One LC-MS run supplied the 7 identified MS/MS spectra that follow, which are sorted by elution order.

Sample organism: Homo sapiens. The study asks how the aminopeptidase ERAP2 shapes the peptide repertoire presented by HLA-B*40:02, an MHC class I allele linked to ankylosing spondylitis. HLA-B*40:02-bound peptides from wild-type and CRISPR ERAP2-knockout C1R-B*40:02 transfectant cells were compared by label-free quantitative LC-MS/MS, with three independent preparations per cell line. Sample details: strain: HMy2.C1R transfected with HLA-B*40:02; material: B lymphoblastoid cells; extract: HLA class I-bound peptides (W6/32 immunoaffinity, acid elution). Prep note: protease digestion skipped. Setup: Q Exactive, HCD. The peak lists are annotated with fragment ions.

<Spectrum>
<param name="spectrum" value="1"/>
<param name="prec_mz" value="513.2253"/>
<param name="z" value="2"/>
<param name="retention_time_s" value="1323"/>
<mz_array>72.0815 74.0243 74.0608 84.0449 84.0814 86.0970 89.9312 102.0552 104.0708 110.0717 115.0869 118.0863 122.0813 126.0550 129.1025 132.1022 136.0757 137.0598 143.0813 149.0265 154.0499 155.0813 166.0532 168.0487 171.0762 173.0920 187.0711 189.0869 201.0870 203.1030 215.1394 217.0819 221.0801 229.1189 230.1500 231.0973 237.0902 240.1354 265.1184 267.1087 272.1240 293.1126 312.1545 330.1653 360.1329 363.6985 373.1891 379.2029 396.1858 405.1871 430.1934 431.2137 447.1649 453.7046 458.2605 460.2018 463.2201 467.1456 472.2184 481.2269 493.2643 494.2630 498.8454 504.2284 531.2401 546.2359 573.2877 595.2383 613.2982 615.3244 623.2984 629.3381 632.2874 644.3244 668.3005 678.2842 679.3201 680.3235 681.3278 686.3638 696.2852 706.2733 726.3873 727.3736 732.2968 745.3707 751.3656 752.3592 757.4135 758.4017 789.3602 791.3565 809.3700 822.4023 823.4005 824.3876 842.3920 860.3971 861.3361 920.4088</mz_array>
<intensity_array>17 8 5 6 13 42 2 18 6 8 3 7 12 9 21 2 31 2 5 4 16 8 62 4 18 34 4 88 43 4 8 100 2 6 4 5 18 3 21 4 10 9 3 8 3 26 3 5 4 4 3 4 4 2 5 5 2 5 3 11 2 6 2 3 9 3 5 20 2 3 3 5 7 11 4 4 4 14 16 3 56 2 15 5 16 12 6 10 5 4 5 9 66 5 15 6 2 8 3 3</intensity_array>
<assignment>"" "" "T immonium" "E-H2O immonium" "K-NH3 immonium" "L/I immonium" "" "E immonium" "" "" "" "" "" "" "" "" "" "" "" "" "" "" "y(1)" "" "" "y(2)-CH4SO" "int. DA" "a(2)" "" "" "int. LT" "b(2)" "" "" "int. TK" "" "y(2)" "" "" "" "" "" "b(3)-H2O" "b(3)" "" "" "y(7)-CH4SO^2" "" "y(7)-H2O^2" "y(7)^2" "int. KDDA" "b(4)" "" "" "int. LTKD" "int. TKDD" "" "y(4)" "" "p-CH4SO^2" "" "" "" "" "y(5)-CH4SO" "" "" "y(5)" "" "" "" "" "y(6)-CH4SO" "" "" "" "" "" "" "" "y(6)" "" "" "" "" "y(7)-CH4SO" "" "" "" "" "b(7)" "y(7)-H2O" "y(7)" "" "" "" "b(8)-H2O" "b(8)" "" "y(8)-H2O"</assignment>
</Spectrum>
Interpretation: SELTKDDAM(+15.99) (near certain, 99%)
Mods: oxidation on M9
Calculated mass: 1024.4383 Da
Error: -2.2 ppm
Precursor neutral mass: 1024.436 Da

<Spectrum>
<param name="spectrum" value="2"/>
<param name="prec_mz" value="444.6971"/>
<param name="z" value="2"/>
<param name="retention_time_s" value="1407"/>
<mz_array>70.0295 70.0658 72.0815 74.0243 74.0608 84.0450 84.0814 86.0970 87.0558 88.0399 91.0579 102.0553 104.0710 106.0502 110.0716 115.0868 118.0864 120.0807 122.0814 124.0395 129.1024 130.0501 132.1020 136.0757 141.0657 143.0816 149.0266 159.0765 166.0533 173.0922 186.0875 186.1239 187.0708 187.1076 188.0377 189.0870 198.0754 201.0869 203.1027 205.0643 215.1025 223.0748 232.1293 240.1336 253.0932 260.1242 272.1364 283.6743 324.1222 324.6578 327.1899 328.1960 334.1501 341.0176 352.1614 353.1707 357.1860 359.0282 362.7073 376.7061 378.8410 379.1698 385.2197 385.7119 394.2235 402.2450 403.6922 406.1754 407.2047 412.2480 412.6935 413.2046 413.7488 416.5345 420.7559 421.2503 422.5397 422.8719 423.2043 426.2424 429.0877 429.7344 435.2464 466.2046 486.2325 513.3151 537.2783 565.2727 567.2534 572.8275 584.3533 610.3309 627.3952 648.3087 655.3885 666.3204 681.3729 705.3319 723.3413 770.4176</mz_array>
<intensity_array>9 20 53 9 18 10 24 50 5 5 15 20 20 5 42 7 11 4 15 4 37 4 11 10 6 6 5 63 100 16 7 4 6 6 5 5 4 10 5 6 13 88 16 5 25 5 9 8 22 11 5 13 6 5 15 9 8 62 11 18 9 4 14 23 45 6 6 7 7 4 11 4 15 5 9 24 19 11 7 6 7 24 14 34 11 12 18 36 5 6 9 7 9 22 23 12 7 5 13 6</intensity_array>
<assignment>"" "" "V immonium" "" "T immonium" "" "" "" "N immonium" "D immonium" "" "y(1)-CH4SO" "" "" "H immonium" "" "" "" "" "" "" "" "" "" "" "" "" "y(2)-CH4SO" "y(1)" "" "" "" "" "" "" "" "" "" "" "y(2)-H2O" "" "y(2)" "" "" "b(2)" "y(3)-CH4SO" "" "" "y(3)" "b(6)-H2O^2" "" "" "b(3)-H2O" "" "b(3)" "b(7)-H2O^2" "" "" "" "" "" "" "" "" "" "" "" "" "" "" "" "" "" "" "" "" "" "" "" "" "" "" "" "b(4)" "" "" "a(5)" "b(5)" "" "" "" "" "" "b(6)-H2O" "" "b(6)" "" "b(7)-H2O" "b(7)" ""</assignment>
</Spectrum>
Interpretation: HDVNVTGM(+15.99) (near certain, 99%)
Mods: oxidation on M8
Calculated mass: 887.3807 Da
Error: -1.2 ppm
Precursor neutral mass: 887.380 Da

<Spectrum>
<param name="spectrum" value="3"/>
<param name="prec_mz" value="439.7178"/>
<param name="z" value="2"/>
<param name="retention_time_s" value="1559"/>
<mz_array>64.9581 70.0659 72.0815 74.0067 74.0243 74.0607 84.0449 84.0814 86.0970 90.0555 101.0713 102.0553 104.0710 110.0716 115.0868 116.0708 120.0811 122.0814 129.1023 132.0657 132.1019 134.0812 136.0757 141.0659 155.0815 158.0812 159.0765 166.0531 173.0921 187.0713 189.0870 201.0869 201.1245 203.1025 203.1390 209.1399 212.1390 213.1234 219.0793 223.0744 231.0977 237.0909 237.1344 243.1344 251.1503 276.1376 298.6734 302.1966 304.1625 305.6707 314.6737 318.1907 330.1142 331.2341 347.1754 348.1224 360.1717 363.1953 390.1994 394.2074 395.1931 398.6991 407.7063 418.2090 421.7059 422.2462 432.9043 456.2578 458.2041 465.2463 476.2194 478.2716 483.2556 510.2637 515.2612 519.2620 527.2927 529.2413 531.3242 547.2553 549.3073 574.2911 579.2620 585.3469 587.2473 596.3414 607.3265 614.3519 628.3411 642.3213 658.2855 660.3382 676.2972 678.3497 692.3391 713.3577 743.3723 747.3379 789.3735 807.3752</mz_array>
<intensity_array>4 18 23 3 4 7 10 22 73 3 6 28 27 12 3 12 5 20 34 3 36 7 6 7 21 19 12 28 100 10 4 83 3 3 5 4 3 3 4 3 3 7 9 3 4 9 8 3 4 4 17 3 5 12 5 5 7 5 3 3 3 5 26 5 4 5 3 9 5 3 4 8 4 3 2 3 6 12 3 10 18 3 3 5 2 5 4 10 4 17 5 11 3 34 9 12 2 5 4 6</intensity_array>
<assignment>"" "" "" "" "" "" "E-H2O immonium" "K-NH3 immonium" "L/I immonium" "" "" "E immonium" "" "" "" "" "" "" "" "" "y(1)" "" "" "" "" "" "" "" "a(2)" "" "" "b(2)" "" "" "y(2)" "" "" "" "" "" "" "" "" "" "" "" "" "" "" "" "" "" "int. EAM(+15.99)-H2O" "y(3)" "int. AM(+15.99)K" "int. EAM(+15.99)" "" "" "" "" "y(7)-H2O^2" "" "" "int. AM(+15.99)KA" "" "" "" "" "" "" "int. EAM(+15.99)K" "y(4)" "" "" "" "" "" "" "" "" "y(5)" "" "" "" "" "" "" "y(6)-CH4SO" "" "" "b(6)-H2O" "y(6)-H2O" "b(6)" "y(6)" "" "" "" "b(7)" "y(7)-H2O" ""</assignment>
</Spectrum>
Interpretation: AEEAM(+15.99)KAL (near certain, 99%)
Mods: oxidation on M5
Calculated mass: 877.4215 Da
Error: -0.5 ppm
Precursor neutral mass: 877.421 Da

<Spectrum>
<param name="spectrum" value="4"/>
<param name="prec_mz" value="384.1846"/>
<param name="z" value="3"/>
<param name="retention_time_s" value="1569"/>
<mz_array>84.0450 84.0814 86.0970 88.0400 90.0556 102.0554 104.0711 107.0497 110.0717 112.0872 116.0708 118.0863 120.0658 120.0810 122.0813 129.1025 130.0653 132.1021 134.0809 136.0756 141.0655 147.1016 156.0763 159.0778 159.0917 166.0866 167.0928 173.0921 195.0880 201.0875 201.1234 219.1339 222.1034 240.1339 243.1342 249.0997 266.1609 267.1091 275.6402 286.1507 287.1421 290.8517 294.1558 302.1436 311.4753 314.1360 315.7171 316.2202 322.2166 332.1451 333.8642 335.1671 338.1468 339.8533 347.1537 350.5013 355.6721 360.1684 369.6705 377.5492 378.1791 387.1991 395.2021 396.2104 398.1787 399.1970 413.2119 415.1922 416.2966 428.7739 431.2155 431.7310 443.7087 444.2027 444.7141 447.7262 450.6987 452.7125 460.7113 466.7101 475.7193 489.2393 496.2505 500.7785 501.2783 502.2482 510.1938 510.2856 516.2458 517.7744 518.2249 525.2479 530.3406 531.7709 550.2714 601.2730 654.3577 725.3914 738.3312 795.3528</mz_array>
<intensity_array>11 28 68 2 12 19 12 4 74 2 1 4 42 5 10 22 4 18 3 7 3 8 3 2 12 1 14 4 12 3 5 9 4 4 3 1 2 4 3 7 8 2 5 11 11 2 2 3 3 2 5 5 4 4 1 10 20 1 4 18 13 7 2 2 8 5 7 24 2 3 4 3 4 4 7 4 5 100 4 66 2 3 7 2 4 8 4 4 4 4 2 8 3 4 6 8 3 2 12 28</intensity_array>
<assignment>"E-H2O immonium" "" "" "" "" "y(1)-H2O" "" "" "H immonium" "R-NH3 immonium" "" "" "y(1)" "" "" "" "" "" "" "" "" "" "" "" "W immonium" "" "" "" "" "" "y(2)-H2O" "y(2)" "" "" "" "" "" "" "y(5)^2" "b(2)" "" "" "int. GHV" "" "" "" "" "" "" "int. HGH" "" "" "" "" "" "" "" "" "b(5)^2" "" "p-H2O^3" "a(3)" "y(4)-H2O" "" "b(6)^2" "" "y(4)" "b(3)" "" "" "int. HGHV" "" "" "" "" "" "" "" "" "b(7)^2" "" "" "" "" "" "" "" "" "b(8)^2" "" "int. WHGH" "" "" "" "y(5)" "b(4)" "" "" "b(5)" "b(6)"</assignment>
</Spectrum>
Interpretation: REEWHGHVT (near certain, 99%)
Mods: none
Calculated mass: 1149.5316 Da
Error: +0.4 ppm
Precursor neutral mass: 1149.532 Da

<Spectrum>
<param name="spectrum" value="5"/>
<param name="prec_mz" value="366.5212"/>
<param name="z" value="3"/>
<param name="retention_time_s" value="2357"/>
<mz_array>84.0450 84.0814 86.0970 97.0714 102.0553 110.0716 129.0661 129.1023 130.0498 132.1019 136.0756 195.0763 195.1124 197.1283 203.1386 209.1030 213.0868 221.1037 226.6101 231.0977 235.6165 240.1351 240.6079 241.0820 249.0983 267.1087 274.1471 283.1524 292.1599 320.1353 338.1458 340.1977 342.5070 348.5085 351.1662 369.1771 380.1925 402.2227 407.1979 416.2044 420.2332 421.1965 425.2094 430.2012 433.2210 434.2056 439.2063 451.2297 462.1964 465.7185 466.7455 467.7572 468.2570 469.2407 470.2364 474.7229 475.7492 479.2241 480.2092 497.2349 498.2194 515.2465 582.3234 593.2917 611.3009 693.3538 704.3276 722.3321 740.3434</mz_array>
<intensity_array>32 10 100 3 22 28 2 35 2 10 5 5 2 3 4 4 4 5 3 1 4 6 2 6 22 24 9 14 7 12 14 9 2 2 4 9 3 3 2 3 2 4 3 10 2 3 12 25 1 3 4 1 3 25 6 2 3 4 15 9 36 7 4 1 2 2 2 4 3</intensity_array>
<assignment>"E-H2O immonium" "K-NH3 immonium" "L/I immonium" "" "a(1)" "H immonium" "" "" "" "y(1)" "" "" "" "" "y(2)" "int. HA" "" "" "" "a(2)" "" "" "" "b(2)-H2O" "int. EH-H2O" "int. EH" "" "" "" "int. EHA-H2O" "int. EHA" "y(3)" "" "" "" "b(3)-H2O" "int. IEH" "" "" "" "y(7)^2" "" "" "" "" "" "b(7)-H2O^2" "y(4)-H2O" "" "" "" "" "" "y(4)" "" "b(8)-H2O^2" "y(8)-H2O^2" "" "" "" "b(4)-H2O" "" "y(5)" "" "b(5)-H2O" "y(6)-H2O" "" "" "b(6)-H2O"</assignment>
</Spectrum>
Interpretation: EEKEIEHAL (near certain, 99%)
Mods: none
Calculated mass: 1096.5401 Da
Error: +1.6 ppm
Precursor neutral mass: 1096.542 Da

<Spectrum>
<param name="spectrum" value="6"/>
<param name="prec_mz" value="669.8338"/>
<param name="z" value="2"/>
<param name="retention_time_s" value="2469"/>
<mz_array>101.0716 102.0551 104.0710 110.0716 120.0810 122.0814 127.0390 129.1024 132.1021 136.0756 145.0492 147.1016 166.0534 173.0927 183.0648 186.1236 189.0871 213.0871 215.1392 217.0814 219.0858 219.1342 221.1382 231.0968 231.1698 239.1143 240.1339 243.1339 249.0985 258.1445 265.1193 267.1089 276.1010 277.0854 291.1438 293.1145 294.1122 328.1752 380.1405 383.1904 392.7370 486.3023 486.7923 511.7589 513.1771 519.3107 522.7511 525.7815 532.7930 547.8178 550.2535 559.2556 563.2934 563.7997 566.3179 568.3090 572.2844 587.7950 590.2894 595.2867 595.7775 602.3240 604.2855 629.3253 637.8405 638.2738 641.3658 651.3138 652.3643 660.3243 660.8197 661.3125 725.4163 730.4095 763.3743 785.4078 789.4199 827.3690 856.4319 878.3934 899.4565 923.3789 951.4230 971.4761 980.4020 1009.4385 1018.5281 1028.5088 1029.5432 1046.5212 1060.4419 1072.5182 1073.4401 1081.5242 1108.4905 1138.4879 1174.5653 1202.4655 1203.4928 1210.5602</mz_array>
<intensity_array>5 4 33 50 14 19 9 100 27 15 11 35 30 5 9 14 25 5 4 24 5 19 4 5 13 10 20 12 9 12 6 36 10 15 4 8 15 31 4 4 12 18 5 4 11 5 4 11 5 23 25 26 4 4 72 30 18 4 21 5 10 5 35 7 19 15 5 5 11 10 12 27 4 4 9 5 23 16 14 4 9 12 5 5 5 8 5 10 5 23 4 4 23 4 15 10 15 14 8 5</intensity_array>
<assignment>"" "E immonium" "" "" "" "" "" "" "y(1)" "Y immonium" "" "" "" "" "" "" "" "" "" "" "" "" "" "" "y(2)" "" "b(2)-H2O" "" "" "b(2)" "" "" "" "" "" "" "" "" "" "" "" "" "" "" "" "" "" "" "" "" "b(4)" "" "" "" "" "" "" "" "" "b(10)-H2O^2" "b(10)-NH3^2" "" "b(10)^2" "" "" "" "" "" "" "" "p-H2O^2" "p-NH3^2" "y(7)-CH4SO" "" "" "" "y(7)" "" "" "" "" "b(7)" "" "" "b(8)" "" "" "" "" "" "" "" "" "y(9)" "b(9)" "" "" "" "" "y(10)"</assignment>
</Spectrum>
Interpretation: KEYEPEM(+15.99)GKVI (near certain, 99%)
Mods: oxidation on M7
Calculated mass: 1337.6537 Da
Error: -0.5 ppm
Precursor neutral mass: 1337.653 Da

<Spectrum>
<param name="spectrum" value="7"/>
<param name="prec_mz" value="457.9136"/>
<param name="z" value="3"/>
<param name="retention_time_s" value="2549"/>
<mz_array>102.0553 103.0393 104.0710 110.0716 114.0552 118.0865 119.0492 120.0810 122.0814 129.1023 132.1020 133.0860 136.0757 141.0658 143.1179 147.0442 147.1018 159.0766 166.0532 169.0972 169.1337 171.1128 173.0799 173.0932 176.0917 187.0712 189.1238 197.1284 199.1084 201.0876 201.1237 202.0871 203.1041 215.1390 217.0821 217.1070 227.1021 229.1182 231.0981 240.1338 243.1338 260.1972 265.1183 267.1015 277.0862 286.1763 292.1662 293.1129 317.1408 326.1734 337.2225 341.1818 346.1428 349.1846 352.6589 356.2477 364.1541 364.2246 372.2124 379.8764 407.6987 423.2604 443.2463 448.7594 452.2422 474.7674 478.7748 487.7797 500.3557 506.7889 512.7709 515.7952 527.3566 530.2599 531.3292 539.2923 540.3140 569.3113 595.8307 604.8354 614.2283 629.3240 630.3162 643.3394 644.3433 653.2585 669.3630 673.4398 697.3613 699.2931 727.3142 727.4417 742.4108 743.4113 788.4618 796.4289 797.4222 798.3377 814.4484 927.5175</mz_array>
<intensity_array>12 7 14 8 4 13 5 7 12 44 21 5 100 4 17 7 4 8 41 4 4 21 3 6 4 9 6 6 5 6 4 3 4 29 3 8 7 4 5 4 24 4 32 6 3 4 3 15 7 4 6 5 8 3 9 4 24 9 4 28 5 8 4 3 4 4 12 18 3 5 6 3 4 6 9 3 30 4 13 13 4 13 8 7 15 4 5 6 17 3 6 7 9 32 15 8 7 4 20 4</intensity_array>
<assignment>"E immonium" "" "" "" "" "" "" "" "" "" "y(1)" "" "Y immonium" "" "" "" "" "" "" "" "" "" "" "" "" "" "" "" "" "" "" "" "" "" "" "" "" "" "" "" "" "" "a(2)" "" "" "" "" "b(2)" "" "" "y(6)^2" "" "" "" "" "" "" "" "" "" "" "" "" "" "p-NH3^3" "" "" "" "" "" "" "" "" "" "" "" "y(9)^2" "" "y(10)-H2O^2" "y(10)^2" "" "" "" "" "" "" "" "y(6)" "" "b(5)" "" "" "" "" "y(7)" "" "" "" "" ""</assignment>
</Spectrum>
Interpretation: YEYKDGSRKLL (near certain, 99%)
Mods: none
Calculated mass: 1370.7194 Da
Error: -0.3 ppm
Precursor neutral mass: 1370.719 Da